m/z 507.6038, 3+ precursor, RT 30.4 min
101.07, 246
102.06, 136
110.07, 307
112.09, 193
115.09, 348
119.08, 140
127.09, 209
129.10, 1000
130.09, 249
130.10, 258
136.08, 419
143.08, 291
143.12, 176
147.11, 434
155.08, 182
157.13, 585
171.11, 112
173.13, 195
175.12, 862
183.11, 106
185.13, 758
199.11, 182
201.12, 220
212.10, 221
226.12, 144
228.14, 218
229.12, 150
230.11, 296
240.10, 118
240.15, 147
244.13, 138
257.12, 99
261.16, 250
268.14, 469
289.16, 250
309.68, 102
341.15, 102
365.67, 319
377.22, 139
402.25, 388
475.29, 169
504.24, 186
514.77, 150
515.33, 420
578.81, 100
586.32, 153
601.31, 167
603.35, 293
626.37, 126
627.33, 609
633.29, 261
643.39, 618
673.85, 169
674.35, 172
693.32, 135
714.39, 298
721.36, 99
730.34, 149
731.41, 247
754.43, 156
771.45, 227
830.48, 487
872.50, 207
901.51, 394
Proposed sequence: QQTSREEFINLR
Posterior probability: 70%
Not ruled out: SDFLTADKQLNLR, probability 10%
Ions assigned for the leading candidate:
m/z 175.12: y1 +R
m/z 402.25: y3 +NL
m/z 515.33: y4 +I
m/z 257.12: b2 +QQ
m/z 601.31: b5 +TSR
m/z 673.85: b11^2
m/z 240.10: b2-NH3
m/z 341.15: b3-NH3
m/z 101.07: a1
m/z 102.06: immonium E
m/z 112.09: immonium R-NH3
m/z 674.35: b11^2 iso1

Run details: The sample is from Drosophila melanogaster. Protease used: trypsin. The instrument in this experiment was Q Exactive; ions were fragmented by HCD.